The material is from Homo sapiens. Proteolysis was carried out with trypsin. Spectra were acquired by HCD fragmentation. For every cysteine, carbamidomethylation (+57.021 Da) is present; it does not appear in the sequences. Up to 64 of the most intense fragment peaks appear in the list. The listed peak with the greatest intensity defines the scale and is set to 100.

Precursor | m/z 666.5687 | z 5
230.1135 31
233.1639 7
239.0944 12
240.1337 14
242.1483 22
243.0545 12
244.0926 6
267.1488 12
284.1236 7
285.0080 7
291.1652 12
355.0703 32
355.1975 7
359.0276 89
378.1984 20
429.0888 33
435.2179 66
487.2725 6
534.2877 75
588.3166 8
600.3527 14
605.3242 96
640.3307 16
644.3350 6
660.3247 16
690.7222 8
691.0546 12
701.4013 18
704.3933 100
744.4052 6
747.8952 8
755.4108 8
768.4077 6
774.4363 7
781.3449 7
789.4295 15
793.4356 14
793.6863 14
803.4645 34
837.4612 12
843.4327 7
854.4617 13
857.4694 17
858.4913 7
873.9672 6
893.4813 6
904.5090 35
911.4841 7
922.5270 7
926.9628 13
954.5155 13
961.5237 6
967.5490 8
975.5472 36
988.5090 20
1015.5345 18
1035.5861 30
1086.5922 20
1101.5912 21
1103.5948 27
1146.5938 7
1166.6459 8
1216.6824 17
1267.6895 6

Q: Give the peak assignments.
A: 291.1652 (y3), 378.1984 (y4), 435.2179 (y5), 534.2877 (y6), 605.3242 (y7), 704.3933 (y8), 803.4645 (y9), 904.5090 (y10), 975.5472 (y11), 1103.5948 (y12), 1216.6824 (y13), 858.4913 (y18^2), 922.5270 (y19^2), 1035.5861 (y21^2), 690.7222 (y21^3), 230.1135 (b3), 660.3247 (b7), 1015.5345 (b11), 1146.5938 (b12), 1086.5922 (y12-17), 242.1483 (int. LQ), 355.1975 (int. PEK), 691.0546 (y21^3 iso1)

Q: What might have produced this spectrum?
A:
#1 SAAETVTKGGIMLPEKSQGKVLQATVVAVGSGSK (0.99)